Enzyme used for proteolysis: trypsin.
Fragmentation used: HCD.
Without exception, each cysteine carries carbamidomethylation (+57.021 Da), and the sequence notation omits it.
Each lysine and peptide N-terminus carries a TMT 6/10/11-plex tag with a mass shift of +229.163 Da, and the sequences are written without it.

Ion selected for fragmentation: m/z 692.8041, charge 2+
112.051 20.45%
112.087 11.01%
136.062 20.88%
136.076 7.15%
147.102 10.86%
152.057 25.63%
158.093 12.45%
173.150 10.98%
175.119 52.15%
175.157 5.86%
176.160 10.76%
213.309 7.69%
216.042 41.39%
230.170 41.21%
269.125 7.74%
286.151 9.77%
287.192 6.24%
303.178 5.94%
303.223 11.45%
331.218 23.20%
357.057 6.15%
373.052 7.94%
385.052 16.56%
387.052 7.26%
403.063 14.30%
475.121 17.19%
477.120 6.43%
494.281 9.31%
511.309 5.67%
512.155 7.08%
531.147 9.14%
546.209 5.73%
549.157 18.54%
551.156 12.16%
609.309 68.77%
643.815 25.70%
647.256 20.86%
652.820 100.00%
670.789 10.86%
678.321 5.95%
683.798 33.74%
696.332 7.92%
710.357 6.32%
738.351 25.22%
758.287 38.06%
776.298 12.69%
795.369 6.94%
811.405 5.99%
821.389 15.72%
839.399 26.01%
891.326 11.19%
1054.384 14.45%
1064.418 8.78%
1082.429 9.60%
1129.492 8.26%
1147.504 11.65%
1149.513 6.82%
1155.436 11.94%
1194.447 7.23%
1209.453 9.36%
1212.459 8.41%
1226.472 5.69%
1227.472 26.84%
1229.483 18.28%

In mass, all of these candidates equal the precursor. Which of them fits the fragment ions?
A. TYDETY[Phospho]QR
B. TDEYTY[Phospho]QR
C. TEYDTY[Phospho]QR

Candidate A, TYDETY[Phospho]QR. The b and y ions that match come to 13 for A, 9 for B and 9 for C.

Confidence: 0.99
Peak assignments:
b(3): 609.309
y(1): 175.119
imm Y(ph): 216.042
tag ion: 230.170
y(5)-H2O: 758.287
p-H2O++: 683.798
b(5): 839.399
p-H3PO4++: 643.815
b(4): 738.351
b(1): 331.218
y(4): 647.256
b(5)-H2O: 821.389
y(7): 1054.384
y(5): 776.298
y(1)-NH3: 158.093
a(1): 303.223
y(6): 891.326
imm R-NH3: 112.087
y(2)-NH3: 286.151
b(6): 1082.429
b(2): 494.281
b(6)-H2O: 1064.418
imm Y: 136.076
a(4): 710.357
a(5): 811.405
y(2): 303.178
y(3): 546.209